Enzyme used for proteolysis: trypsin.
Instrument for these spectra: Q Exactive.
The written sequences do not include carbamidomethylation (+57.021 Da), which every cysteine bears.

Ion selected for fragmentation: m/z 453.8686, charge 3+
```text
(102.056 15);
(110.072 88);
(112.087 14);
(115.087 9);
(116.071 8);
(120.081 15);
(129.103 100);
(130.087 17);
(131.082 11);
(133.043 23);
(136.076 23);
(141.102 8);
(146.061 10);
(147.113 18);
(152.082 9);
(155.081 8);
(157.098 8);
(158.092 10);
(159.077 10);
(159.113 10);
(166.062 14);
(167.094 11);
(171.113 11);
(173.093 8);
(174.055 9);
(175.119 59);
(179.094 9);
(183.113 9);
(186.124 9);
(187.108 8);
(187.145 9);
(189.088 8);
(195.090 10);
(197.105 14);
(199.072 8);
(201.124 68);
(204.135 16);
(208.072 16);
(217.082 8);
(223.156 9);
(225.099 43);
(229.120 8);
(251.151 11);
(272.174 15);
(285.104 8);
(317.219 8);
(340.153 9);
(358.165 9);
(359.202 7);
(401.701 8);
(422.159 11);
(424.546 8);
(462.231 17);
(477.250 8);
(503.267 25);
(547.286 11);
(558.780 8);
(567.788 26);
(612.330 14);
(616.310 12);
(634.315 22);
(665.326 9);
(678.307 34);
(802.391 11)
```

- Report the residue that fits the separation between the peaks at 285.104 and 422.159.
  The step is 137.055; histidine (H) has residue mass 137.059 and matches it.

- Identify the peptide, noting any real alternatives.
  M[Oxidation]HHLCSTCLGK
Reliability: 0.99
Other possibilities: none in contention

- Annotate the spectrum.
  * 147.113 = y1+
* 204.135 = y2+
* 317.219 = y3+
* 159.113 = y3++
* 477.250 = y4+
* 665.326 = y6+
* 285.104 = b2+
* 422.159 = b3+
* 129.103 = y1-H2O+
* 130.087 = y1-NH3+
* 186.124 = y2-H2O+
* 187.108 = y2-NH3+
* 358.165 = b3-CH4SO+
* 110.072 = H immonium
* 133.043 = C(cam) immonium

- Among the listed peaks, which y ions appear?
  y1, y2, y3, y4 and y6.

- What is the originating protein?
  Large ribosomal subunit protein bL32m (mrpl32, Q1K4P1), residues 103 to 113.